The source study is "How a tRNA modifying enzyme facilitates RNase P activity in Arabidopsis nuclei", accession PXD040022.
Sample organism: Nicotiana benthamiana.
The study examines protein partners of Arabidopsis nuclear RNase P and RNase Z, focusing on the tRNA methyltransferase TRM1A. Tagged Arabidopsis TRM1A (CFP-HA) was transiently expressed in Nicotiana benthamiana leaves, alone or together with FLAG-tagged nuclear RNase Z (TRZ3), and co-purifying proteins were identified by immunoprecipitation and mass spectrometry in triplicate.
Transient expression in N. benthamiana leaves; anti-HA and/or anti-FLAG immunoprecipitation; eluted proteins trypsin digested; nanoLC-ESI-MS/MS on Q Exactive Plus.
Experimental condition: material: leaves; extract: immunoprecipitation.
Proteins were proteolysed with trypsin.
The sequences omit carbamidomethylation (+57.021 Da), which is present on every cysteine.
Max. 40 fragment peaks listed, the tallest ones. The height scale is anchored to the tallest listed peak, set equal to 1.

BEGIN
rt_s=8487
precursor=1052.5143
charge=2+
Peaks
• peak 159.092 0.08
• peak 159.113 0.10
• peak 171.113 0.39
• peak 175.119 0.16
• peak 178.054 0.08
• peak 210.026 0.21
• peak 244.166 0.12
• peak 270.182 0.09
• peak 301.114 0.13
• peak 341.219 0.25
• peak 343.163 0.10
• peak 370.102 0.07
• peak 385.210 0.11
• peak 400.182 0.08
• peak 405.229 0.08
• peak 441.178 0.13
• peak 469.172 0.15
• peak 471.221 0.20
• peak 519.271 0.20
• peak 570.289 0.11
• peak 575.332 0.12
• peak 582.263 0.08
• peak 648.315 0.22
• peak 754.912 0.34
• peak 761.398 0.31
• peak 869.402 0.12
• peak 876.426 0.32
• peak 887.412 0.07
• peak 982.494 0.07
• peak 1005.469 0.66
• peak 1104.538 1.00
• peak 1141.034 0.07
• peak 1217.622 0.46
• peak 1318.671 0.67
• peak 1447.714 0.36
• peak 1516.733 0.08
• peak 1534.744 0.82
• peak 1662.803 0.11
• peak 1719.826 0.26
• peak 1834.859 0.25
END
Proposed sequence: VAVDGQSETIVEDIENMVR
Assignment confidence: 99%
Next best: none in contention
Share of listed intensity explained: 78%
Bonds covered: 16 of 18
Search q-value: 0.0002
From protein: Dynamin-related protein 1E-like (LOC104245072, A0A1U7YAG0)
Order taken from the database: V1-A2, M17-V18
Marked peaks:
175.119  y1
405.229  y3
519.271  y4
648.315  y5
761.398  y6
876.426  y7
1005.469  y8
1104.538  y9
1217.622  y10
1318.671  y11
1447.714  y12
1534.744  y13
1662.803  y14
1719.826  y15
1834.859  y16
171.113  b2
270.182  b3
385.210  b4
570.289  b6
887.412  b9
1516.733  y13-H2O
869.402  b9-H2O
982.494  b10-H2O
301.114  internal-DGQ
343.163  internal-AVDG
400.182  internal-VDGQ